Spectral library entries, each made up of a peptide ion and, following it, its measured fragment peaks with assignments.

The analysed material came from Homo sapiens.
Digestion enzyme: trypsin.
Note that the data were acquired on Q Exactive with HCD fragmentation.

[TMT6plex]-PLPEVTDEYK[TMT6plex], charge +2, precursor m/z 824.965
120.08 [1]; 136.08 [5] [imm(Y)]; 158.09 [1]; 159.09 [1]; 173.15 [9]; 175.12 [8]; 175.16 [5]; 176.16 [9];
183.11 [1] [VT-H2O internal]; 186.11 [1]; 186.15 [6]; 188.16 [7]; 199.11 [1] [PE-CO internal]; 201.12 [2] [VT internal]; 214.11 [4]; 216.10 [1];
217.08 [1] [TD internal]; 227.10 [9] [PE internal]; 229.17 [1]; 230.17 [100] [intact tag]; 230.18 [1]; 244.09 [1]; 248.18 [17]; 252.11 [1];
274.19 [5]; 280.17 [2]; 285.14 [2]; 326.17 [6] [PEV internal]; 326.24 [2]; 327.22 [5] [b1]; 329.24 [1]; 331.22 [2];
376.28 [32] [y1]; 388.24 [2]; 411.31 [2]; 412.31 [51] [a2]; 412.34 [1]; 427.08 [1]; 440.28 [2]; 440.31 [55] [b2];
459.28 [8]; 473.33 [5]; 493.37 [2]; 513.26 [1]; 518.80 [1]; 538.34 [2]; 539.34 [26] [y2]; 556.98 [1];
593.32 [1]; 621.35 [4]; 638.41 [6] [a4]; 641.42 [1]; 650.37 [6] [y3-H2O]; 651.81 [2]; 666.40 [16] [b4]; 668.38 [25] [y3];
671.29 [2] [PEVTDE internal]; 675.85 [1]; 692.38 [2]; 702.40 [1]; 716.91 [1]; 731.41 [1]; 737.48 [4] [a5]; 757.42 [4];
765.47 [8] [b5]; 783.41 [8] [y4]; 797.47 [5]; 802.95 [2]; 806.43 [2]; 815.45 [1]; 840.43 [1]; 866.52 [5] [b6];
884.46 [15] [y5]; 920.47 [4]; 932.25 [1]; 934.54 [2]; 944.49 [1]; 954.52 [2]; 956.91 [1]; 980.46 [1];
981.55 [15] [b7]; 983.52 [7] [y6]; 992.49 [4]; 1052.49 [2]; 1110.59 [7] [b8]; 1112.57 [4] [y7]; 1191.61 [2] [y8-H2O]; 1209.62 [48] [y8];
1262.64 [2]; 1273.65 [5] [b9]; 1291.66 [2]; 1322.70 [6] [y9]; 1401.74 [1]; 1419.76 [10]; 1474.77 [2]; 1476.78 [4];
1490.80 [10]; 1491.80 [25]; 1493.80 [12]; 1494.80 [17]
P(correct): 99%

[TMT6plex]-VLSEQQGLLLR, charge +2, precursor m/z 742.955
120.08 [22]; 136.08 [24]; 141.10 [6]; 144.08 [2]; 158.09 [6] [y1-NH3]; 159.09 [6]; 169.10 [6]; 173.15 [4];
175.12 [27] [y1]; 176.16 [3]; 183.11 [5]; 186.15 [5]; 188.16 [10]; 197.13 [3]; 200.10 [4]; 201.12 [5];
215.14 [8]; 217.08 [3]; 230.17 [100] [intact tag]; 244.09 [2]; 248.18 [50]; 252.11 [7]; 257.12 [2]; 271.18 [5] [y2-NH3];
273.21 [6]; 288.20 [4] [y2]; 297.16 [6]; 299.06 [8]; 300.21 [3]; 301.06 [2]; 301.21 [8]; 301.24 [22] [a1];
307.70 [5]; 325.15 [2]; 329.24 [27] [b1]; 344.25 [6]; 365.24 [5]; 372.24 [13]; 376.28 [57]; 377.24 [6];
384.26 [2] [y3-NH3]; 401.29 [2] [y3]; 421.22 [5]; 442.32 [13] [b2]; 443.32 [3]; 448.28 [9]; 456.74 [2]; 471.31 [16];
473.33 [4]; 486.27 [8]; 489.36 [13]; 491.30 [8]; 497.80 [3]; 506.81 [3]; 529.36 [6] [b3]; 562.36 [2];
563.34 [2]; 589.57 [3]; 597.36 [2]; 600.39 [2]; 613.83 [5]; 617.42 [6]; 618.08 [12]; 618.34 [14];
646.61 [8]; 658.40 [10] [b4]; 688.46 [5]; 694.39 [5]; 695.06 [2]; 712.42 [5]; 716.43 [10]; 770.38 [9];
785.51 [13]; 786.45 [8] [b5]; 804.45 [7]; 818.44 [2]; 827.51 [9] [y7]; 841.43 [7]; 912.47 [7]; 914.52 [3] [b6];
956.56 [2] [y8]; 971.54 [21] [b7]; 975.55 [2]; 1027.59 [2]; 1033.08 [3]; 1035.58 [2]; 1041.09 [10]; 1041.59 [20];
1043.58 [14] [y9]; 1084.62 [10] [b8]; 1095.62 [6]; 1101.10 [5]; 1109.61 [5]; 1110.11 [9]; 1156.67 [20] [y10]; 1255.73 [9];
1309.76 [2]; 1326.78 [13]; 1327.78 [15]; 1329.79 [21]
P(correct): 99%

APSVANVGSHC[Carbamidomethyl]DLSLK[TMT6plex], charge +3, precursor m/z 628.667
120.08 [5]; 133.04 [3] [imm(C(cam))]; 136.08 [25]; 141.10 [42] [a2]; 153.07 [3]; 157.10 [16] [VG internal]; 158.09 [4] [AN-CO internal]; 159.11 [24] [SV-CO internal];
167.08 [23] [PS-H2O internal]; 169.06 [4]; 169.10 [34] [b2]; 171.11 [3] [VA internal]; 172.41 [3]; 173.13 [3] [LS-CO internal]; 173.15 [5]; 175.12 [16];
176.16 [5]; 180.51 [2]; 181.10 [6]; 185.09 [30] [PS internal]; 186.09 [17] [AN internal]; 186.12 [5] [NV-CO internal]; 187.07 [6]; 187.11 [7] [SV internal];
188.16 [4]; 197.09 [3]; 201.12 [3] [LS internal]; 214.12 [5] [NV internal]; 216.64 [3]; 225.10 [5] [SH internal]; 230.17 [100] [intact tag]; 238.12 [27] [b3-H2O];
238.16 [5]; 240.13 [5] [SVA-H2O internal]; 246.10 [6]; 248.18 [46]; 256.13 [26] [b3]; 258.14 [5] [SVA internal]; 264.11 [4] [GSH-H2O internal]; 266.15 [19] [PSV-H2O internal];
276.06 [6] [C[Carbamidomethyl]D internal]; 282.12 [6] [GSH internal]; 284.16 [8] [PSV internal]; 285.16 [14] [VAN internal]; 292.13 [4]; 298.10 [7] [HC[Carbamidomethyl] internal]; 309.19 [7]; 327.20 [4] [a4];
337.19 [6] [b4-H2O]; 353.19 [5]; 355.20 [6] [b4]; 359.22 [4]; 372.19 [5] [SVAN internal]; 375.27 [4]; 376.28 [87] [y1]; 384.12 [4];
389.82 [4]; 393.23 [6]; 413.12 [8] [HC[Carbamidomethyl]D internal]; 419.58 [3]; 436.22 [4]; 488.36 [4]; 489.36 [52] [y2]; 523.31 [5];
551.30 [45] [y7 2+]; 557.18 [7]; 558.38 [6] [y3-H2O]; 576.35 [6]; 576.39 [90] [y3]; 596.36 [16]; 606.83 [5]; 620.32 [21];
623.33 [15] [y9 2+]; 656.24 [7]; 665.61 [5]; 672.86 [20] [y10 2+]; 689.48 [48] [y4]; 695.62 [4]; 705.37 [5]; 725.34 [5];
733.41 [6]; 757.29 [5]; 765.40 [17] [y12 2+]; 770.28 [5]; 804.50 [63] [y5]; 823.56 [5]; 841.32 [8]; 863.44 [6];
867.47 [7]; 947.53 [6]; 964.54 [67] [y6]; 1097.53 [5]; 1098.55 [17]; 1100.54 [7]; 1101.57 [16]; 1171.41 [5];
1189.60 [5]; 1245.64 [25] [y9]; 1760.86 [5]; 1867.70 [5]
P(correct): 99%